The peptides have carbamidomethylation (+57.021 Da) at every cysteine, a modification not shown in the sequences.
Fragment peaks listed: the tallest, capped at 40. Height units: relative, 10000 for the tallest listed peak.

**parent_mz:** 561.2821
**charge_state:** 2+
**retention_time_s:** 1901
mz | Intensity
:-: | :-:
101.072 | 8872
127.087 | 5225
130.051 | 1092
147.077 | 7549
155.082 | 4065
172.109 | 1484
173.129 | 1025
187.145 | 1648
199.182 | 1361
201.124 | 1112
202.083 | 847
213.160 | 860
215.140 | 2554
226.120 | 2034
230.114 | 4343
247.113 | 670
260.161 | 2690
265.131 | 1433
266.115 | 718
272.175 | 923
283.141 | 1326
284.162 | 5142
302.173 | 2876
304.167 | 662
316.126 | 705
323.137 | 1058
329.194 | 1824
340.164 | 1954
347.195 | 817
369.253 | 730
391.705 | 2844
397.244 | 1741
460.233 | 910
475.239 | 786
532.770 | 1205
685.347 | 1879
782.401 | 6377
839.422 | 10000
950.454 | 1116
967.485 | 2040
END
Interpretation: GPQGPPQMGPR
How sure: firm
Molecular formula: C47H76N16O14S; Calculated mass: 1120.5448 Da; Mass error: +4.4 ppm; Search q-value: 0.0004; Protein match: Photosystem I reaction center subunit VI, chloroplastic (AXG93_1838s1400, A0A176WF41); Position in protein: 129-139; Species: Marchantia polymorpha; Precursor neutral mass: 1120.550 Da
Interpreted peaks:
immonium Q: 101.072
a2: 127.087
b2: 155.082
int. PQ: 226.120
b3-H2O: 265.131
b3-NH3: 266.115
y2: 272.175
b3: 283.141
b4-NH3: 323.137
y3: 329.194
b4: 340.164
y7 2+: 391.705
y4: 460.233
y10 2+: 532.770
y6: 685.347
y7: 782.401
y8: 839.422
y9-NH3: 950.454
y9: 967.485

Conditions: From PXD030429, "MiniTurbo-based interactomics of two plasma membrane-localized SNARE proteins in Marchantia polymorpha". The sample material stems from Marchantia polymorpha. Peptides were produced with trypsin as the protease. These are HCD spectra acquired on Q Exactive.